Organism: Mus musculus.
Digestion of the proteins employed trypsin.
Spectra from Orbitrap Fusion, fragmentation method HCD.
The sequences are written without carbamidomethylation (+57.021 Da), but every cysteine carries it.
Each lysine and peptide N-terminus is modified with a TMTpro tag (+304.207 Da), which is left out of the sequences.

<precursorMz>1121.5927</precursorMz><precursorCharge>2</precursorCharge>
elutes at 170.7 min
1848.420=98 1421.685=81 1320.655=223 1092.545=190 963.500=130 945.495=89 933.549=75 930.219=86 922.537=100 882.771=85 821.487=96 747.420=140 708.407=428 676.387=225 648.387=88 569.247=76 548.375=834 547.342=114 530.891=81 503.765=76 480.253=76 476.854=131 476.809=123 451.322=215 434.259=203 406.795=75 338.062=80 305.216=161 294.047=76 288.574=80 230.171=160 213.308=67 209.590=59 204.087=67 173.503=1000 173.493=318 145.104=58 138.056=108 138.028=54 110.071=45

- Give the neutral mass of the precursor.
  Evaluating 2 × (m/z − 1.00728) gives 2241.171 Da.

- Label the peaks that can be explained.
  {"y1 +K": 451.322, "y2 +P": 548.375, "y3 +C": 708.407, "y4 +I": 821.487, "y5 +T": 922.537, "b1 +E": 434.259, "b2 +L": 547.342, "b3 +E": 676.387, "b4 +A": 747.420, "b6 +SE": 963.500, "b7 +E": 1092.545, "b9 +LD": 1320.655, "b6-H2O": 945.495, "a3": 648.387, "tag ion": 305.216}

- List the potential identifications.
  ELEASEELDTICPK
Certainty: 0.99
Competing matches: none in contention

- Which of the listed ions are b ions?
  b1, b2, b3, b4, b6, b7 and b9.